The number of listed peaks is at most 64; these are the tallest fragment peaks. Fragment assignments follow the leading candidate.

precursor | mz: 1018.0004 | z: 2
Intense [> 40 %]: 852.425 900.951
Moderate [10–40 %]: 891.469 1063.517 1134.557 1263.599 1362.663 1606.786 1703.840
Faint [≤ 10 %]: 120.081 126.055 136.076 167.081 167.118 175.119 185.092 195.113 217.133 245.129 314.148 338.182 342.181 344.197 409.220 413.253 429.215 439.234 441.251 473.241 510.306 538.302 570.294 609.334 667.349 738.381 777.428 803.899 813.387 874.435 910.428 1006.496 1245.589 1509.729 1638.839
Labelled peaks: y_1 at 175.119, y_2 at 338.182, y_3 at 409.220, y_5 at 609.334, y_7 at 777.428, y_8 at 891.469, y_9 at 1006.496, y_10 at 1063.517, y_11 at 1134.557, y_12 at 1263.599, y_13 at 1362.663, y_14 at 1509.729, y_15 at 1606.786, y_15^2 at 803.899, y_16 at 1703.840, y_16^2 at 852.425, y_17^2 at 900.951, b_4 at 429.215, y_8-17 at 874.435, y_12-18 at 1245.589, b_3-18 at 314.148, int SP-18 at 167.081, int PP-28 at 167.118, int SP at 185.092, int PP at 195.113, int PF-28 at 217.133, int PF at 245.129, int PPF at 342.181, int PFV at 344.197, int PPPF at 439.234, int PPFV at 441.251, int PFVE at 473.241, int PPPFV at 538.302, int PPFVE at 570.294, int PPPFVE at 667.349, Imm-F at 120.081, Imm-Y at 136.076
Hits: {"FSPPPFVEAGDNPASIAYR": "high"}
Chemical formula: C94H135N23O28
Intensity explained: 96%
Cleavages seen: 15 of 18
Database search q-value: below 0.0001
From protein: Eukaryotic translation initiation factor 3 subunit 7, putative (TGME49_317720, A0A125YUR1)
Location: 359-377
Stretches of unproven order: F1-S2, P13-A14, S15-I16

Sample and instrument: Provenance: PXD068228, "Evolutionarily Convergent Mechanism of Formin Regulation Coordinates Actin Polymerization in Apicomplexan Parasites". The sample originates from Toxoplasma gondii ME49. Recorded for this sample: strain: ME49; extract: in-gel tryptic digest. The peptides come from proteins digested with trypsin. The spectra were recorded on Orbitrap Eclipse.